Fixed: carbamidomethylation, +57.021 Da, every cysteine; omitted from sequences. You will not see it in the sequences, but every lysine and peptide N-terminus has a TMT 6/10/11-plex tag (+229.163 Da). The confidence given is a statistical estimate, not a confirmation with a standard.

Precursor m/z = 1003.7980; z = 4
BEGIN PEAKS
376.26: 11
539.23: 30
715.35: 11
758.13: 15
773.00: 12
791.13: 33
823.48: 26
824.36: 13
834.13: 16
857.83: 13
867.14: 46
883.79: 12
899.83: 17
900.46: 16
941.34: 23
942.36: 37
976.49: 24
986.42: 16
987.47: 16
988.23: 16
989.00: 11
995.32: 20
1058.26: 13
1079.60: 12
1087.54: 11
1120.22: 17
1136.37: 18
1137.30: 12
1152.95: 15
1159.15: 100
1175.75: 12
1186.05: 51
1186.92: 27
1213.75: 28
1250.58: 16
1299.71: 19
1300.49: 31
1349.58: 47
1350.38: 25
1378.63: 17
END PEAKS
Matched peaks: [(1186.05, "b20++"), (1349.58, "b23++"), (539.23, "y2"), (823.48, "y5"), (941.34, "b16++"), (1299.71, "b22++"), (1136.37, "b19++"), (986.42, "y6"), (1250.58, "b21++"), (824.36, "y5 M+1"), (1079.60, "b18++"), (376.26, "y1"), (1087.54, "y7"), (715.35, "b11++")]
Sequence: SLVDIDLSSLRDPAGIFELVEVVGNGTYGQVYK (0.90)
Modifications: only the fixed ones; Precursor error: +0.5 ppm; Intensity explained: 34%; Source protein: Mitogen-activated protein kinase kinase kinase kinase 4 (MAP4K4, O95819); Protein positions: 9-41; Order not fixed by the main ion series: S1-R11, D12-I16, F17-E18, G24-G26, G29-V31

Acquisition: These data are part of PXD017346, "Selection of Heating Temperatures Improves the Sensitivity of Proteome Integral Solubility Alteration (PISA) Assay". Taxon: Homo sapiens. Sample details: material: cell line lysate. For digestion, trypsin was used. Acquisition: CID on Orbitrap Fusion. Expect fragment mass errors of up to 0.5 m/z.